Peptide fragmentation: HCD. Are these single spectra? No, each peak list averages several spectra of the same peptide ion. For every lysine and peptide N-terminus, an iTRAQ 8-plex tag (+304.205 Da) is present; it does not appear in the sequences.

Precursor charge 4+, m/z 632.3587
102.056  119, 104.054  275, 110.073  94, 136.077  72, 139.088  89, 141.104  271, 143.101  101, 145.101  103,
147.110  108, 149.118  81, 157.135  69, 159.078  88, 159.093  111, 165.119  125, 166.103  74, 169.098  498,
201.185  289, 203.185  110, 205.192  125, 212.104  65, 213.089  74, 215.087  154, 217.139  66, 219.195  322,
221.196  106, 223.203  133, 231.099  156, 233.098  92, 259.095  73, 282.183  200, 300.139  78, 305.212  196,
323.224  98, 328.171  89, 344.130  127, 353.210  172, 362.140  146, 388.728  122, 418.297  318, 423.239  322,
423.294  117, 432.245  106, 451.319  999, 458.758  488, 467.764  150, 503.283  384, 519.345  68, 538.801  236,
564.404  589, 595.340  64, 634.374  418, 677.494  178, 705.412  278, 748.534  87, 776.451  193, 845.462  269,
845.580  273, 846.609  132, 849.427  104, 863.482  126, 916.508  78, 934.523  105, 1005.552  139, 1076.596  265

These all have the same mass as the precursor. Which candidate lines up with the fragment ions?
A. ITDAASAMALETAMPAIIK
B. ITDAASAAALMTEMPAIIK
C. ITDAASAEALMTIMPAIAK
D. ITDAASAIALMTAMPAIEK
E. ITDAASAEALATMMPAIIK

Answer: B, ITDAASAAALMTEMPAIIK.

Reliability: 99%
Peak assignments:
102.056  imm. E
104.054  imm. M
141.104  PA-28 internal
159.078  AS internal
169.098  PA internal
213.089  TE-18 internal
215.087  MT-18 internal
231.099  TE internal
233.098  MT internal
282.183  PAI internal
300.139  MPA internal
305.212  whole tag
344.130  MTE-18 internal
362.140  MTE internal
418.297  b1
423.294  y5(2+)
451.319  y1
519.345  b2
564.404  y2
595.340  y8-17(2+)
634.374  b3
677.494  y3
705.412  b4
748.534  y4
776.451  b5
845.462  b6-18
845.580  y5
863.482  b6
916.508  b7-18
934.523  b7
1005.552  b8
1076.596  b9